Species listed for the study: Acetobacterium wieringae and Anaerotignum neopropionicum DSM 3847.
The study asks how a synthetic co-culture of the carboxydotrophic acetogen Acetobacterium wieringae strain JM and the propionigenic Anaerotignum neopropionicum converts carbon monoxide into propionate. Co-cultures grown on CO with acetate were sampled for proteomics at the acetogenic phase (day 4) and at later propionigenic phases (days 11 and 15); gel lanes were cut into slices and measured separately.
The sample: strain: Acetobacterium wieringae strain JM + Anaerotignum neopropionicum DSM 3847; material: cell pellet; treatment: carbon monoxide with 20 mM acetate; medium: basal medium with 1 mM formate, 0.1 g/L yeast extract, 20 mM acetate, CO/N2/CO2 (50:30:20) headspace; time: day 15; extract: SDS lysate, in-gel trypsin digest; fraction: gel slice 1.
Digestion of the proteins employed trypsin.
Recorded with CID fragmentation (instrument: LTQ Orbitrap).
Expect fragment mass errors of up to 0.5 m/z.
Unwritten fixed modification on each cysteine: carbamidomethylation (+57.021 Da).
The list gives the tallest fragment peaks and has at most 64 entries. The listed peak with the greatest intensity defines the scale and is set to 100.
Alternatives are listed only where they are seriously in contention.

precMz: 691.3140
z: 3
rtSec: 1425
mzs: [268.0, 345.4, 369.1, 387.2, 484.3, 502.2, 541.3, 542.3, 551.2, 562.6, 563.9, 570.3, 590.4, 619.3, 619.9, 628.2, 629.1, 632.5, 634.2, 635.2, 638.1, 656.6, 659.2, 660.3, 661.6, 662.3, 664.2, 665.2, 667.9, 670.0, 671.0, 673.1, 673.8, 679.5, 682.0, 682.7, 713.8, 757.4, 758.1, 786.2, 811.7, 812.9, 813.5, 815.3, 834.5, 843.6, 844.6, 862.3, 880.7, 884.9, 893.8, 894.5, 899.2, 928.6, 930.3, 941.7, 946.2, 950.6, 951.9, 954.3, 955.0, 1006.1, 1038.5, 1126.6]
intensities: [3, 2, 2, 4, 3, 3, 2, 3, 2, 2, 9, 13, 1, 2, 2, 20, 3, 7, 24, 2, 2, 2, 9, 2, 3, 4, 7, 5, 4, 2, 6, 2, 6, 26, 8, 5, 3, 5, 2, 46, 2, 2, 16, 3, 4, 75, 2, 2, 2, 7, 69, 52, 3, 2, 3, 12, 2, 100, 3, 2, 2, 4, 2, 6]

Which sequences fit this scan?
ATLTDGSYHPVDSSEM[+15.9949]AFK (confidence 0.99)

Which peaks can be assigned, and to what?
y17²⁺ = 950.6, y15²⁺ = 843.6, y16²⁺ = 893.8, y14²⁺ = 786.2, y17³⁺ = 634.2, b7-H2O or y17-H2O³⁺ = 628.2, y17-H2O²⁺ = 941.7, y10²⁺ = 563.9, y11²⁺ = 632.5, y10 = 1126.6, y13²⁺ = 757.4, b4 = 387.2, b5-H2O = 484.3, y12²⁺ = 713.8, y8 = 930.3, y7 = 815.3, b5 = 502.2

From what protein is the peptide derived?
Elongation factor G (fusA_1, A0A136WF04, Anaerotignum neopropionicum), residues 560 to 578.